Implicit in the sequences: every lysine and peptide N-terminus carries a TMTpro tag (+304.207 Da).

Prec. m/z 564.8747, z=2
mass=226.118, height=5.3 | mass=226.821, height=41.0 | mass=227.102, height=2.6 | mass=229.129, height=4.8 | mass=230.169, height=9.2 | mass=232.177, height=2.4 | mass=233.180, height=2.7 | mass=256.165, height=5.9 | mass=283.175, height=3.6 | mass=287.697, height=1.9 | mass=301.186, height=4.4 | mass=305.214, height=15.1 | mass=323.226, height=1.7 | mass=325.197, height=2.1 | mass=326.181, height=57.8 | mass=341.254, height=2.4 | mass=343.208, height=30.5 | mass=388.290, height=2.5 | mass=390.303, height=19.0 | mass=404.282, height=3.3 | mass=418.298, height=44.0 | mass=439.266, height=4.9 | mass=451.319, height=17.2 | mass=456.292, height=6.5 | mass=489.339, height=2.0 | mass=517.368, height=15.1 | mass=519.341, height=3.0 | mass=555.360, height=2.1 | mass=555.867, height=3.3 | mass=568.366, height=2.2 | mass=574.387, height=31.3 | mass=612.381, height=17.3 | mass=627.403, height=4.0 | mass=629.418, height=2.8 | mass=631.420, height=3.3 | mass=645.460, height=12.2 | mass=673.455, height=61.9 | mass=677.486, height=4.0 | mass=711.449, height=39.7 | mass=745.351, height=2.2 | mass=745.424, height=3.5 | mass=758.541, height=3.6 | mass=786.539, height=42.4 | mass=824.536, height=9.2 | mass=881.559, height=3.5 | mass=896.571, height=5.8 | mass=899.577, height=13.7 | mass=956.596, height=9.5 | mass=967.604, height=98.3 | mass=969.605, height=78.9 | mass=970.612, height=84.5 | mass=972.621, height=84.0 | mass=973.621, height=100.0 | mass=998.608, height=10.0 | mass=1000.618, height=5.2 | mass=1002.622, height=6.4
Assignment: IVGVIPAR
Certainty: 99%
Formula: C46[13C]7H94N12[15N]2O12
Calculated monoisotopic mass: 1127.7351 Da
Explained intensity: 40%
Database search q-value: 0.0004
Source protein: 3-deoxy-manno-octulosonate cytidylyltransferase (kdsB, Q6MPP1)
Protein positions: 3-10
Protein's organism: Bdellovibrio bacteriovorus
Interpreted peaks: 229.129 = y2-17, 256.165 = internal VGV, 305.214 = intact tag, 325.197 = y3-18, 326.181 = y3-17, 343.208 = y3, 390.303 = a1, 418.298 = b1, 439.266 = y4-17, 456.292 = y4, 517.368 = b2, 555.360 = y5, 555.867 = parent-18^2+, 574.387 = b3, 612.381 = y6, 645.460 = a4, 673.455 = b4, 711.449 = y7, 758.541 = a5, 786.539 = b5

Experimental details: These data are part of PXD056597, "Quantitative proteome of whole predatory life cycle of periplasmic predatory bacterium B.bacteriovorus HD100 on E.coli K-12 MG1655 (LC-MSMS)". Sample: Bdellovibrio bacteriovorus HD100. Experimental condition: strain: HD100 and K-12 MG1655; material: cell pellet; genotype: wild type; medium: Ca/HEPES buffer. For digestion, trypsin was used. These spectra were measured on Orbitrap Fusion Lumos.